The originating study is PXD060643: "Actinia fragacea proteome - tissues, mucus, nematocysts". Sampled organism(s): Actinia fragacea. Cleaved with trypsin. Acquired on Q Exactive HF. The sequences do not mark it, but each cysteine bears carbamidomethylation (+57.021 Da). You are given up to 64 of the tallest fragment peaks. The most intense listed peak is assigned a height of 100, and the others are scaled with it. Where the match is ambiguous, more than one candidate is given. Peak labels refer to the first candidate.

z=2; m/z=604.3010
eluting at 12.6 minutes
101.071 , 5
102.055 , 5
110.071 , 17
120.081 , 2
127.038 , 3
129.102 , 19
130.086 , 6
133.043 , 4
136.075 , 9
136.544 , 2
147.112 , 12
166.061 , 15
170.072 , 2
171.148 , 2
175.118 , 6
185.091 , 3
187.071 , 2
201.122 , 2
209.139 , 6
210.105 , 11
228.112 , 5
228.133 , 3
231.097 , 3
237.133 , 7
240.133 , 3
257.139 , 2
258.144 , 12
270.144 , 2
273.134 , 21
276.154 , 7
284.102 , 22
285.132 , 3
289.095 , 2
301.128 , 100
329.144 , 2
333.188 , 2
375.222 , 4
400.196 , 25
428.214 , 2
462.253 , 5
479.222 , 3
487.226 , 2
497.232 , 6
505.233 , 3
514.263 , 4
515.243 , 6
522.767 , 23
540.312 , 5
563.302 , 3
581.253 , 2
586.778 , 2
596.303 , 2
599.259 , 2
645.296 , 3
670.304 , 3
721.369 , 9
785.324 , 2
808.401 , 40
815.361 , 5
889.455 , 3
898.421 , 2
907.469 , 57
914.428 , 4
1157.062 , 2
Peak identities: [(102.055, "Imm-E"), (110.071, "Imm-H"), (129.102, "y1-H2O"), (130.086, "y1-NH3"), (136.075, "Imm-Y"), (147.112, "y1"), (209.139, "internal HV-CO"), (237.133, "internal HV"), (258.144, "y2-H2O"), (273.134, "a2"), (276.154, "y2"), (301.128, "b2"), (375.222, "y3"), (400.196, "b3"), (462.253, "y4"), (487.226, "b4"), (522.767, "y10^2"), (563.302, "y5"), (645.296, "b6"), (721.369, "y7"), (808.401, "y8"), (815.361, "b8-H2O"), (889.455, "y9-H2O"), (907.469, "y9"), (914.428, "b9-H2O")]
Match: YHVSGTTSVEK
How sure: almost certain
Next best: nothing close
Calculated monoisotopic mass: 1206.5881 Da | Explained intensity: 73% | Bond coverage: 9 of 10 | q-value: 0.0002 | Measured neutral mass: 1206.587 Da | Stretches of unproven order: G5-T6